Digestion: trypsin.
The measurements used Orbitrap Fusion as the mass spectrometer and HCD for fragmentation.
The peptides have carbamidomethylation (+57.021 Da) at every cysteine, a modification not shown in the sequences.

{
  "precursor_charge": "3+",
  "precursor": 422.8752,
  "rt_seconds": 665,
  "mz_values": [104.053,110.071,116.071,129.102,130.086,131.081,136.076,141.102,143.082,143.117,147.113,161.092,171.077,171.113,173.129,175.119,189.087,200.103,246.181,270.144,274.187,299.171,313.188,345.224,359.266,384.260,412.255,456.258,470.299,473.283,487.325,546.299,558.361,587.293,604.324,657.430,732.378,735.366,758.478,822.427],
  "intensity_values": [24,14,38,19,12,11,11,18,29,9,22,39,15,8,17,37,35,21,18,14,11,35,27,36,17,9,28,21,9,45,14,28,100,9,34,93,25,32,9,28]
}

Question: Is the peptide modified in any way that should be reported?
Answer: Yes, the following: a diglycine remnant of ubiquitin on K4.

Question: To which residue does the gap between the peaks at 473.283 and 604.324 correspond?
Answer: That is a gap of 131.041, so it matches methionine (M) (residue mass 131.040).

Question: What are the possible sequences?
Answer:
#1 GTMK[GG]MMQAVR, 0.99

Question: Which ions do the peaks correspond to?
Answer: immonium M = 104.05, a2 = 131.08, y1 = 175.12, y2 = 274.19, internal QAV = 299.17, y3 = 345.22, y4-NH3 = 456.26, y4 = 473.28, y5-NH3 = 587.29, y5 = 604.32, y6 = 735.37
Probable co-eluting peptide: STVAQLVK [z=2] - y1 = 147.11, b2 = 189.09, y2 = 246.18, y3 = 359.27, y4 = 487.33, y5 = 558.36, y6 = 657.43, y7 = 758.48